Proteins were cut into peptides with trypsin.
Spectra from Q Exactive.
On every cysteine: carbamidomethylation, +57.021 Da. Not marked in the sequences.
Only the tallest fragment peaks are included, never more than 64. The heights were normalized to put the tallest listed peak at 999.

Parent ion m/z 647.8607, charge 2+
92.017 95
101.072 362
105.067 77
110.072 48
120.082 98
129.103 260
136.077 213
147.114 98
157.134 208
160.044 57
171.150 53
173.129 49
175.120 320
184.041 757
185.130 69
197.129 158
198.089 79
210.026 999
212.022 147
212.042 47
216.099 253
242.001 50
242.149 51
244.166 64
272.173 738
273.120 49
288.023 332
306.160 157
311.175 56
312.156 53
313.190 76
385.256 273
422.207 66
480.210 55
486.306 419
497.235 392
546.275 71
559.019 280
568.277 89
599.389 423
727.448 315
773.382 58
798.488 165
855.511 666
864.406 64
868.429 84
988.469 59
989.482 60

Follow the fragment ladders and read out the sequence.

The neutral mass calculated from the precursor m/z 647.8607 and charge 2+ is 1293.707 Da.

y series, C-terminal end first, starting from the mass of water plus a proton (19.018):
y1 175.120: +156.102 = R
y2 272.173: +97.053 = P
y3 385.256: +113.083 = L/I
y4 486.306: +101.050 = T
y5 599.389: +113.083 = L/I
y6 727.448: +128.059 = Q
y7 798.488: +71.040 = A
y8 855.511: +57.023 = G
Whole peptide (MH+) minus the last y ion: 439.20 = unidentified residues

For the b series, read from the N-terminus and start from a proton (1.007):
b? 312.156: +311.149 = unidentified residues
b? 497.235: +185.079 = a gap, perhaps A + N, or G + Q
b? 568.277: +71.042 = A

b 312.156 plus y 855.511 differs from the neutral mass plus two protons by 128.05 = Q

From these steps alone: {311.149}QGAQLTLPR. Any L could be I.

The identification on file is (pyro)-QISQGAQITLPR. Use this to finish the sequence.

Gap 311.149 -> (pyro)-QIS (311.148)
Its calculated mass is 1293.704 Da, and the precursor gives 1293.707.

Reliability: near certain, 99%
Identified fragments:
101.07 immonium Q
175.12 y1
197.13 a2
198.09 internal SQ-H2O
216.10 internal SQ
242.15 internal QI
272.17 y2
273.12 internal SQG
312.16 b3
313.19 internal AQI
385.26 y3
422.21 b4-H2O
480.21 b5-NH3
486.31 y4
497.24 b5
568.28 b6
599.39 y5
727.45 y6
798.49 y7
855.51 y8